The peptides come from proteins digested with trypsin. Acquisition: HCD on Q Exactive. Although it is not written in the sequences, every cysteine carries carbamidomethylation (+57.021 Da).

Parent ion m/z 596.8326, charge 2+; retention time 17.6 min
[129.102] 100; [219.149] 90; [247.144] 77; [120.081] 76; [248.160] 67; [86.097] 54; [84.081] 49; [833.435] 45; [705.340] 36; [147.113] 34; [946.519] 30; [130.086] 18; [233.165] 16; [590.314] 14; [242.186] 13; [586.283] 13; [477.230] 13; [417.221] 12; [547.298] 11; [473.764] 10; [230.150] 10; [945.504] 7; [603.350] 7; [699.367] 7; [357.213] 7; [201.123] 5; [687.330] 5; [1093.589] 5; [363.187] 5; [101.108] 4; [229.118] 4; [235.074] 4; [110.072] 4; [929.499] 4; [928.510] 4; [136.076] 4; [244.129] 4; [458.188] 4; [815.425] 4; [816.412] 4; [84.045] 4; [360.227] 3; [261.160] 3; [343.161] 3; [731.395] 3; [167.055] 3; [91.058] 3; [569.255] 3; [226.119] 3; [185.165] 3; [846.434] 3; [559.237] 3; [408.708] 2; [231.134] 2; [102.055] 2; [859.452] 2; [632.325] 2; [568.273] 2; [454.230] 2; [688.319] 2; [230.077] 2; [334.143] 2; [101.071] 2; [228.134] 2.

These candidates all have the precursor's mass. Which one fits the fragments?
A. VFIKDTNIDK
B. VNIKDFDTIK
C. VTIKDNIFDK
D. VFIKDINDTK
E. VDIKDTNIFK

It is D, VFIKDINDTK.

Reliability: 99%
Peak annotations:
84.081: immonium K-NH3
86.097: immonium L/I
101.108: immonium K
120.081: immonium F
129.102: y1-H2O
130.086: y1-NH3
147.113: y1
201.123: internal DI-CO
219.149: a2
228.134: internal IN
229.118: internal DI
230.077: internal ND
230.150: y2-H2O
231.134: y2-NH3
233.165: internal FI-CO
242.186: internal IK
244.129: internal KD
247.144: b2
248.160: y2
261.160: internal FI
343.161: internal DIN
357.213: internal IKD
360.227: b3
363.187: y3
408.708: y7-NH3^2+
417.221: y7^2+
458.188: internal DIND
473.764: y8^2+
477.230: y4
547.298: y9^2+
590.314: y5
603.350: b5
687.330: y6-H2O
688.319: y6-NH3
705.340: y6
815.425: y7-H2O
816.412: y7-NH3
833.435: y7
928.510: y8-H2O
929.499: y8-NH3
945.504: b8
946.519: y8
1093.589: y9